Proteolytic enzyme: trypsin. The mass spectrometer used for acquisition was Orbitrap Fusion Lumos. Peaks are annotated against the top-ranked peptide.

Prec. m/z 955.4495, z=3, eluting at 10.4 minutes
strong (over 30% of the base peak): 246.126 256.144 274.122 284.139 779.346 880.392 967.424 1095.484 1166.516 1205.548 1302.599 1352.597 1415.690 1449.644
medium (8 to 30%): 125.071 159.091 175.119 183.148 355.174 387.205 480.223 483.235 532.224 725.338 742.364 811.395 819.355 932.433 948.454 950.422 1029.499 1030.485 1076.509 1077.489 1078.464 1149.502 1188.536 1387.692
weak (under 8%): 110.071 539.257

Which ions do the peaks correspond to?
  175.119 y1
  480.223 y4
  779.346 y7
  880.392 y8
  967.424 y9
  1095.484 y10
  1166.516 y11
  1352.597 y12
  1449.644 y13
  274.122 b2
  387.205 b3
  811.395 b6
  948.454 b7
  1076.509 b8
  1205.548 b9
  1302.599 b10
  1415.690 b11
  1078.464 y10-NH3
  1149.502 y11-NH3
  246.126 a2
  1387.692 a11
  256.144 internal PW-CO
  284.139 internal PW
  355.174 internal PWA
  483.235 internal PWAQ
  532.224 internal HHQE
  110.071 H immonium
  159.091 W immonium

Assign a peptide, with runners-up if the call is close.
C(+57.02)ILTWHHQEPLPWAQSTGNQMSSR - 0.99